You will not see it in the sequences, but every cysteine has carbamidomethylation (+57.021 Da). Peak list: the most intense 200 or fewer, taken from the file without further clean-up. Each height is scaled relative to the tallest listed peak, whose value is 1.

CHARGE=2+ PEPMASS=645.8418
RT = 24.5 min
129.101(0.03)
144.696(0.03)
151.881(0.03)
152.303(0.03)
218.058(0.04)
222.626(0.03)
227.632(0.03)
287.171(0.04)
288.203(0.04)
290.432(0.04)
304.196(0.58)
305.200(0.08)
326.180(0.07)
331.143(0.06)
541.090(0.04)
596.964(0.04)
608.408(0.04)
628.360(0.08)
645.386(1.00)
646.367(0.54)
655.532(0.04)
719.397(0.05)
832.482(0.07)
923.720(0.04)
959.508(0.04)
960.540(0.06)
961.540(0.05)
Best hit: CGIQLVTESRK (very likely)
Modified residues: only the fixed ones
Elemental formula: C53H95N17O18S
Theoretical neutral mass: 1289.6762 Da
Error: -5.5 ppm
Backbone bonds with an ion: 4 of 10
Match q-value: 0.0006
Residues whose order the peaks leave open: C1-G2, V6-K11
Fragment matches: 719.40 is y6+, 832.48 is y7+, 960.54 is y8+, 218.06 is b2+, 331.14 is b3+, 129.10 is y1-H2O+, 961.54 is y8+ isotope

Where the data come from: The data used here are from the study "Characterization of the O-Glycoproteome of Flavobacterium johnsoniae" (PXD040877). Derived from Flavobacterium johnsoniae UW101. Experimental condition: strain: UW101; material: soluble fraction; extract: SDS-PAGE gel bands, trypsin digest. The digest was prepared with trypsin. The mass spectrometer was Orbitrap Fusion Lumos.